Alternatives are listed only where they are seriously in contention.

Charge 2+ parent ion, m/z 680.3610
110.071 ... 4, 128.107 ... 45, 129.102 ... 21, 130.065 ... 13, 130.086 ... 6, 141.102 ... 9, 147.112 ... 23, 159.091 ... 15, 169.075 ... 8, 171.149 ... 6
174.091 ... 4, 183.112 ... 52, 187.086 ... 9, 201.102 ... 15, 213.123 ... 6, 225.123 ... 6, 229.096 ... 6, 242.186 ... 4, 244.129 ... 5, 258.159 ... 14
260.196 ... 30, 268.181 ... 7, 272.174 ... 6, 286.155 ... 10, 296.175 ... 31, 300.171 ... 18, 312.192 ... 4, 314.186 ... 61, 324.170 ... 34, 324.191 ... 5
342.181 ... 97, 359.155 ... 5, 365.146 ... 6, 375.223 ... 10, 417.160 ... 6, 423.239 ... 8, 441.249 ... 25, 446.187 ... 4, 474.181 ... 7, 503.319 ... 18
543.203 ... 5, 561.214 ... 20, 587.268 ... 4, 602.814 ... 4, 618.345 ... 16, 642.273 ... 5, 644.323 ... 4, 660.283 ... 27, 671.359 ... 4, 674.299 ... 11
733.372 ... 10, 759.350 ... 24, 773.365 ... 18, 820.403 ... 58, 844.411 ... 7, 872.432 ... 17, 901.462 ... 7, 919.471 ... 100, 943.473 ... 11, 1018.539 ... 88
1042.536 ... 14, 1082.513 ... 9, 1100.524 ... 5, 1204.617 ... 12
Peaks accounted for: {"y1 +K": 147.112, "y2 +I": 260.196, "y3 +D": 375.223, "y4 +K": 503.319, "y5 +D": 618.345, "y6 +D": 733.372, "y7 +S": 820.403, "y8 +V": 919.471, "y9 +V": 1018.539, "y10 +W": 1204.617, "y10²⁺": 602.814, "b2 +[Acetyl]-LW": 342.181, "b3 +V": 441.249, "b9": 1100.524, "y1-H2O": 129.102, "y1-NH3": 130.086, "y2-H2O": 242.186, "y8-H2O": 901.462, "b2-H2O": 324.170, "b3-H2O": 423.239, "b9-H2O": 1082.513, "a1": 128.107, "a2": 314.186, "p-H2O²⁺": 671.359, "internal-DK": 244.129, "internal-WV-CO": 258.159, "internal-WV": 286.155, "internal-DDK": 359.155, "internal-VSDD": 417.160, "internal-SDDK": 446.187, "internal-DDKD": 474.181, "immonium W": 159.091}
Assignment: [Acetyl]-LWVVSDDKDIK
Estimated probability: 0.80
Precursor neutral mass: 1358.707 Da

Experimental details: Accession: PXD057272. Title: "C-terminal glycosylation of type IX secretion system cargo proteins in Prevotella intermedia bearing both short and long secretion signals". Species sampled: Prevotella intermedia ATCC 25611 = DSM 20706. Sample details: strain: ATCC 25611; medium: brain-heart infusion and tryptic soy broth with hemin, vitamin K and cysteine; time: 24 h growth. Proteins were subjected to digestion with trypsin. Instrument of acquisition: Orbitrap Fusion Lumos.